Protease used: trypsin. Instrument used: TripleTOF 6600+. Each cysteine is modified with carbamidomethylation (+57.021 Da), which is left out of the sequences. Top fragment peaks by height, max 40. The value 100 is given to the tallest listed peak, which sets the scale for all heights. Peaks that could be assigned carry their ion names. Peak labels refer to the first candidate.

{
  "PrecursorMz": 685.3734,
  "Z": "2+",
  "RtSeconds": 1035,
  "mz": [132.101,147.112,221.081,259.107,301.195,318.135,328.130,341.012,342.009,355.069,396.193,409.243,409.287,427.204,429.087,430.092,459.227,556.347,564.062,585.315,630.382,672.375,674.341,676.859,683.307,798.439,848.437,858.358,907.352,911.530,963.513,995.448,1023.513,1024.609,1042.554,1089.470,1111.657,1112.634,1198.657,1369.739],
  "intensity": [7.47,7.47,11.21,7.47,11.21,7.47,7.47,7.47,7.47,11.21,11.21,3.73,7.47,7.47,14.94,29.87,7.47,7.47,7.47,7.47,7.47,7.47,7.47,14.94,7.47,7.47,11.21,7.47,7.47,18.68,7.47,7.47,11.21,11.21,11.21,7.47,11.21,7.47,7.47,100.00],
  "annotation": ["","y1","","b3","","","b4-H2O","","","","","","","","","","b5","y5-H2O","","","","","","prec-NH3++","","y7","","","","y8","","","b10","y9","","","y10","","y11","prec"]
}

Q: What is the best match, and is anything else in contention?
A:
- NGSSILSHNILSK (99%)

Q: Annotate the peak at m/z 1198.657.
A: The peak at m/z 1198.657 is the ion y11, which here means the last 11 residues (SSILSHNILSK), charge 1+.